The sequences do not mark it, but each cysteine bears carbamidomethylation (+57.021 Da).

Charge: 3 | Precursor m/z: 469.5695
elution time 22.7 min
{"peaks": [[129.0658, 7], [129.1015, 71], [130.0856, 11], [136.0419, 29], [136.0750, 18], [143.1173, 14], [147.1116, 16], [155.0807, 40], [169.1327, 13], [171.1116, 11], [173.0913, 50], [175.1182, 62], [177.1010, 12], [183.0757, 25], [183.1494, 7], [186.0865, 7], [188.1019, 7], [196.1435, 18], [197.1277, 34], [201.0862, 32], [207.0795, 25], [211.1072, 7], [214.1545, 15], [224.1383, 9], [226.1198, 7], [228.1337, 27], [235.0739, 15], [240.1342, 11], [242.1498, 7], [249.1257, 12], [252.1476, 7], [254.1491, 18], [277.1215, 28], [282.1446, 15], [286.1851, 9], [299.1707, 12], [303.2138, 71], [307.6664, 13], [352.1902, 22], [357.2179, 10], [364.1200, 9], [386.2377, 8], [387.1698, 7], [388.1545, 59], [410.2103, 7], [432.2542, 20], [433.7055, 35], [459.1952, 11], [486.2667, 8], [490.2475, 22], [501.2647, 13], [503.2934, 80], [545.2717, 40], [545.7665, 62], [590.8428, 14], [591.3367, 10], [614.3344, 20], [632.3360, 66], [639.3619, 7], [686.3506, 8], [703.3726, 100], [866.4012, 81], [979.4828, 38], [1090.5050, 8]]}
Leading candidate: EAVQLM[Dioxidation]AEAEKR, 0.90
Mods: dioxidation on M6
Chemical formula: C57H99N17O22S
Calculated monoisotopic mass: 1405.6871 Da
Precursor error: -0.3 ppm
Bonds covered: 9 of 11
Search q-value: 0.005
Species: Mus musculus
Peak identities: internal-AV-28 at 143.1173; internal-AV at 171.1116; a2 at 173.0913; y1 at 175.1182; b2-18 at 183.0757; b2 at 201.0862; internal-M[Dioxidation]A-28 at 207.0795; internal-QL-28 at 214.1545; internal-VQ at 228.1337; internal-M[Dioxidation]A at 235.0739; internal-QL at 242.1498; internal-LM[Dioxidation]-28 at 249.1257; y4^2+ at 252.1476; internal-LM[Dioxidation] at 277.1215; b3-18 at 282.1446; y2-17 at 286.1851; internal-AVQ at 299.1707; y2 at 303.2138; y5-18^2+ at 307.6664; y6^2+ at 352.1902; internal-M[Dioxidation]AE at 364.1200; y3 at 432.2542; y7^2+ at 433.7055; y4-17 at 486.2667; y8^2+ at 490.2475; y4 at 503.2934; y9-18^2+ at 545.2717; y9-17^2+ at 545.7665; y5 at 632.3360; y6-17 at 686.3506; y6 at 703.3726; y7 at 866.4012; y8 at 979.4828

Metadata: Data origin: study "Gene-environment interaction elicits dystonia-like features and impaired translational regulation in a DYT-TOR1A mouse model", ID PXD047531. The specimen is from Mus musculus. Sample conditions: material: cerebral cortex; treatment: naive (no nerve injury); fraction: 5. Digestion was done with trypsin. Spectra were recorded on Orbitrap Fusion using HCD fragmentation.